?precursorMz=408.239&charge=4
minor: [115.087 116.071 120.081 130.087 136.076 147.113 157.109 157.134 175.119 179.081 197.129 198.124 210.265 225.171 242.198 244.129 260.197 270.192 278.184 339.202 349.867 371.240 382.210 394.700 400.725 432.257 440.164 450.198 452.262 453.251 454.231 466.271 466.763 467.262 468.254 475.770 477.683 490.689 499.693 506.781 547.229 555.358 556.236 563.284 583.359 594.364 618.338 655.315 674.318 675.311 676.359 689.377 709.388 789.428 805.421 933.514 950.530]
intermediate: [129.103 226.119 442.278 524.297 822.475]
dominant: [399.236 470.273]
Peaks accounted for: none made
Likeliest peptide: unassigned
Neutral mass: 1628.927 Da

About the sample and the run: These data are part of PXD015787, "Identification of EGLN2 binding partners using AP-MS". Material from Homo sapiens was analysed. Recorded for this sample: material: cell lysate GST pull-down; extract: GST affinity purification, tryptic peptides. The proteins underwent trypsin digestion. Fragment spectra were generated by HCD and measured on Q Exactive.